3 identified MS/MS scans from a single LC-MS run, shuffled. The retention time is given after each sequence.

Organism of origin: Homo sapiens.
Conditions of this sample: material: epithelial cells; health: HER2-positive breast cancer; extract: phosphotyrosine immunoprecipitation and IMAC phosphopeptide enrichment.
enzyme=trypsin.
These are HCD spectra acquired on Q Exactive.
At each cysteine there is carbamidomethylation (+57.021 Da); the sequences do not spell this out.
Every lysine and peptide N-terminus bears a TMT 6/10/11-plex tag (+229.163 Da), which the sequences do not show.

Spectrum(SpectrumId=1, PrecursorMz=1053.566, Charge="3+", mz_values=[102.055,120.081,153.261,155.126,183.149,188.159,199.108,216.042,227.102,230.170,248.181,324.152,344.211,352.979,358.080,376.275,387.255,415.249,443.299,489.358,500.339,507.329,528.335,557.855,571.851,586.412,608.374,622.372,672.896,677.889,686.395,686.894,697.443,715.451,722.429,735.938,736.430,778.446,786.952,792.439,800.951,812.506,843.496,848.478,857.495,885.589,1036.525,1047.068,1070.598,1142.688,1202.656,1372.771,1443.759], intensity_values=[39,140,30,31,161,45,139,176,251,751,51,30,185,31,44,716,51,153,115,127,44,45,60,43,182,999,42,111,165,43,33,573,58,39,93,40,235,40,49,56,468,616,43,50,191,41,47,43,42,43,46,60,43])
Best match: NALKQETEVELY(+79.97)NEFPEPIK
Chance of being right: 99%
Assignments:
y3: 586.412
cleaved tag: 230.170
y1: 376.275
y5: 812.506
b8 2+: 686.894
b10 2+: 800.951
internal PE: 227.102
b9 2+: 736.430
b11 2+: 857.495
b1: 344.211
b6 2+: 571.851
Y(ph) immonium: 216.042
b2: 415.249
F immonium: 120.081
internal PE-CO: 199.108
y2: 489.358
b4 2+: 443.299
b7 2+: 622.372
b3: 528.335
b8: 1372.771
y4-H2O: 697.443
b10-NH3 2+: 792.439
a2: 387.255
b11-H2O 2+: 848.478
y8: 1202.656
b5 2+: 507.329
a3: 500.339
internal Y(+79.97)N: 358.080
b6: 1142.688
b8-H2O 2+: 677.889
y7-H2O: 1070.598
b4: 885.589
E immonium: 102.055
y4: 715.451
internal PEP: 324.152
RT (min): 68.6

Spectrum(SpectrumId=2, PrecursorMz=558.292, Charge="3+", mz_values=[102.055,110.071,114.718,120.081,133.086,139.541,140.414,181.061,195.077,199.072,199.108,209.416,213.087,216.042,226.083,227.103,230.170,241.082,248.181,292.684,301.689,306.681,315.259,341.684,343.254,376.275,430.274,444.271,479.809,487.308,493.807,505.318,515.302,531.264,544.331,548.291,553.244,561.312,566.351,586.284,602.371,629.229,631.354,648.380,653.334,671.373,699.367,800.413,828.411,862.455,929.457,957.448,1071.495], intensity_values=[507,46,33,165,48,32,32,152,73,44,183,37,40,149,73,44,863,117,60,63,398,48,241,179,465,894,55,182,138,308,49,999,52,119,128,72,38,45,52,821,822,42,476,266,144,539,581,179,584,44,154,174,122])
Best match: IY(+79.97)LEENPEK
Chance of being right: 99%
Assignments:
y2: 505.318
y1: 376.275
cleaved tag: 230.170
y3: 602.371
b2: 586.284
b4: 828.411
b3: 699.367
a3: 671.373
E immonium: 102.055
b1: 343.254
y3 2+: 301.689
y2-H2O: 487.308
a1: 315.259
internal PE-CO: 199.108
a4: 800.413
b5: 957.448
a5: 929.457
Y(ph) immonium: 216.042
b6: 1071.495
y3-H2O 2+: 292.684
internal PE: 227.103
RT (min): 89.4

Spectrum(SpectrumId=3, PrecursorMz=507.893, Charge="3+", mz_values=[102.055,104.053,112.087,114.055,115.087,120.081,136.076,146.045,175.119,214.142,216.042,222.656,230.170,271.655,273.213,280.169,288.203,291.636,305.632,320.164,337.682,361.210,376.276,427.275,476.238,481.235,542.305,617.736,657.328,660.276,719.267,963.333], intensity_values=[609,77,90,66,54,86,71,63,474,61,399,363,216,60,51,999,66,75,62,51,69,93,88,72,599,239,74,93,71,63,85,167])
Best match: MDY(+79.97)EDDRLR
Chance of being right: 99%
Assignments:
y4 2+: 280.169
E immonium: 102.055
b2: 476.238
y1: 175.119
Y(ph) immonium: 216.042
y3 2+: 222.656
cleaved tag: 230.170
b5: 963.333
b7 2+: 617.736
b1: 361.210
R-NH3 immonium: 112.087
b3: 719.267
M immonium: 104.053
y4-NH3: 542.305
y3-NH3: 427.275
Y immonium: 136.076
y5-NH3: 657.328
y5 2+: 337.682
y2: 288.203
y3-NH3 2+: 214.142
y4-NH3 2+: 271.655
RT (min): 13.3